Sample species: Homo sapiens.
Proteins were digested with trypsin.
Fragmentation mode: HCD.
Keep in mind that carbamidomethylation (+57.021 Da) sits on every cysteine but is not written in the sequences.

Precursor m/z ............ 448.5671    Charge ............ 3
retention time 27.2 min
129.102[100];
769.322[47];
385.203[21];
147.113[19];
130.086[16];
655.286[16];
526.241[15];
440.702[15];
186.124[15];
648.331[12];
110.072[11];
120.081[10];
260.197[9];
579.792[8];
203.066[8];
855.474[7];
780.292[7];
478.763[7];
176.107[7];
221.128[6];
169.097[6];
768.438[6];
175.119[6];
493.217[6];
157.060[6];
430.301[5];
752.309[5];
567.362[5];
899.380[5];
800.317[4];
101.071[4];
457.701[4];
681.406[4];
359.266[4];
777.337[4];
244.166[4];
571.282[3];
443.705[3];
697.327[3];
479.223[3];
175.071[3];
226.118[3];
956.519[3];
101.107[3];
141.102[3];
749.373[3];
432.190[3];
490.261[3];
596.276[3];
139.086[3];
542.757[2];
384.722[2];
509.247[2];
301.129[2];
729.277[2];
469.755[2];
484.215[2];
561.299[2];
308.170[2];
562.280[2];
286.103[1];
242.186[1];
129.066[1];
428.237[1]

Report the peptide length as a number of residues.
Number of residues: 13.

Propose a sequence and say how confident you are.
* GKSDTSSNHAVLK (99%)

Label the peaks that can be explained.
147.11: y1; 260.20: y2; 359.27: y3; 430.30: y4; 567.36: y5; 681.41: y6; 768.44: y7; 384.72: y7^2; 855.47: y8; 428.24: y8^2; 956.52: y9; 478.76: y9^2; 579.79: y11^2; 186.12: b2; 777.34: b8; 457.70: b9^2; 493.22: b10^2; 542.76: b11^2; 129.10: y1-H2O; 130.09: y1-NH3; 242.19: y2-H2O; 469.76: y9-H2O^2; 571.28: y11-NH3^2; 169.10: b2-NH3; 484.22: b10-H2O^2; 308.17: internal-HAV; 101.11: Imm-K; 110.07: Imm-H

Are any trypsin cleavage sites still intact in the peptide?
Missed sites: 1, after K2.